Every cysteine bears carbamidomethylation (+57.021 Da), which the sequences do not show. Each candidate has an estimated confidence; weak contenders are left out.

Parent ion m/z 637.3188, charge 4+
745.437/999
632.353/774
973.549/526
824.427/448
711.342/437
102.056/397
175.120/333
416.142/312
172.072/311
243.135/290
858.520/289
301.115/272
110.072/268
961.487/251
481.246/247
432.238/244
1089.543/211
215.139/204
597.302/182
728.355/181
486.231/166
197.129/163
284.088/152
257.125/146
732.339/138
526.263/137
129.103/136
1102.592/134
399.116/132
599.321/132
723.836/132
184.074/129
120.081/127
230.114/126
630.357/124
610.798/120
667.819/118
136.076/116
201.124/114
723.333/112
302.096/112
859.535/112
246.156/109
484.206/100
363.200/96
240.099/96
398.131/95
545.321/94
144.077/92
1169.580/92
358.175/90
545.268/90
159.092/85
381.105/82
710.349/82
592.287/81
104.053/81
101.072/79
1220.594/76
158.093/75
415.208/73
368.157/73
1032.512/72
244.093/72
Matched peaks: 101.07 -> immonium Q, 102.06 -> immonium E, 104.05 -> immonium M, 110.07 -> immonium H, 136.08 -> immonium Y, 158.09 -> y1-NH3+, 175.12 -> y1+, 230.11 -> b2+, 358.18 -> b3+, 363.20 -> y3+, 481.25 -> y8++, 486.23 -> b4+, 526.26 -> y4+, 545.27 -> y10++, 597.30 -> y5+, 599.32 -> b5+, 610.80 -> y11++, 667.82 -> y12++, 710.35 -> b6-H2O+, 711.34 -> y6+, 723.33 -> y13-H2O++, 723.84 -> y13-NH3++, 728.36 -> b6+, 732.34 -> y13++, 824.43 -> y7+, 961.49 -> y8+, 1032.51 -> y9+, 1089.54 -> y10+, 1220.59 -> y11+
Peptide call: TQQQLELEIENMGAHLNAYTSR, fairly high
Calculated monoisotopic mass: 2545.2231 Da
Precursor mass error: +9.0 ppm
Matched intensity: 42%
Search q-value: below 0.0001
Residues whose order the peaks leave open: T1-Q2, L7-I9, T20-S21

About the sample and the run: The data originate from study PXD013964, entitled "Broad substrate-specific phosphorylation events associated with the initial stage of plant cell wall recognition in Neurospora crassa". Species of origin: Neurospora crassa. Experimental condition: strain: FGSC 2489; genotype: wild type; medium: Vogel's salts, pre-grown on 2% sucrose; treatment: D-xylose; dose: 2 mM; time: 2 minute. Digest: trypsin. The measurements were made on Q Exactive.